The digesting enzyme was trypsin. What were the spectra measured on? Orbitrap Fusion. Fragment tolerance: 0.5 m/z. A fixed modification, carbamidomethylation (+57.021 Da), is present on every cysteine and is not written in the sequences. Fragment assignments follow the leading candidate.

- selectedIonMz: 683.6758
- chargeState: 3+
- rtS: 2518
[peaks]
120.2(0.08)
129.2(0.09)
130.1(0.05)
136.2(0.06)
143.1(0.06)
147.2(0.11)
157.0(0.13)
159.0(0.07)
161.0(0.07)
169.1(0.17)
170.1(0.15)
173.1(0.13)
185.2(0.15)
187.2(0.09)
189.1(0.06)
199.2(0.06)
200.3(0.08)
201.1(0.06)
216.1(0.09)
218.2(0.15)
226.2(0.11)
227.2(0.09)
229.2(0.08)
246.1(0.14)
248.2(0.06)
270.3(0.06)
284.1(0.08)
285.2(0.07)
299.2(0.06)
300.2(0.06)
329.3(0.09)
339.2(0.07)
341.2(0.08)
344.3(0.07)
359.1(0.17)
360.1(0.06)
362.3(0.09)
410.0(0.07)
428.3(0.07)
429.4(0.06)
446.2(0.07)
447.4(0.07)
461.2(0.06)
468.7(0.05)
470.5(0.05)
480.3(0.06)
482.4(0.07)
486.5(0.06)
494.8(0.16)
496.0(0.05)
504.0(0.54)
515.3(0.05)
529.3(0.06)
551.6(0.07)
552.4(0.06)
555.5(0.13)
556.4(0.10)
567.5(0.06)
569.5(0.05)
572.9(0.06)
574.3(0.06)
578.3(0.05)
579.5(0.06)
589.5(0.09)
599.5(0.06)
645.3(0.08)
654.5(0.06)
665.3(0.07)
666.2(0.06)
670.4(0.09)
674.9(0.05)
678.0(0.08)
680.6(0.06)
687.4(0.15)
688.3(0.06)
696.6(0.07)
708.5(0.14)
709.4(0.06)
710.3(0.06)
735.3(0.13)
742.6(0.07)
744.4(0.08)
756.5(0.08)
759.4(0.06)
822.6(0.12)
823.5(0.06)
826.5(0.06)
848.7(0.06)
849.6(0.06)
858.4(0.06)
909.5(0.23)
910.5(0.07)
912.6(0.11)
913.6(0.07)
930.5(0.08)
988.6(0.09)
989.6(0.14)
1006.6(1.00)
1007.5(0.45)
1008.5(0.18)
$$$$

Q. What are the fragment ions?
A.
y1	147.2
y2	248.2
y3	362.3
y6	708.5
y8	909.5
y9	1006.6
y9^2	504.0
b2	246.1
b3	359.1
b4	446.2
b5	574.3
b6	687.4
b7	744.4
b9	930.5
y1-H2O	129.2
y9-H2O	988.6
y9-H2O^2	494.8
b2-NH3	229.2
b3-H2O	341.2
b6-NH3	670.4
b8-NH3	826.5
a2	218.2
precursor-H2O^3	678.0
b3 13C	360.1
b6 13C	688.3
y6 13C	709.4
y8 13C	910.5
y9 13C	1007.5

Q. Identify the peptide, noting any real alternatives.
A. NMLSQLGVSIPSNTNMNTK, probability 99%

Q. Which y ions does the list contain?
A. y1, y2, y3, y6, y8 and y9.

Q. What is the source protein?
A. Flagellar P-ring protein (flgI, P57426), residues 70 to 88.

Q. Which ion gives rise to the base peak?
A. The ion y9 gives the peak at m/z 1006.6; it corresponds to the last 9 residues (PSNTNMNTK), charge 1+.

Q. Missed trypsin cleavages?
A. The peptide contains none.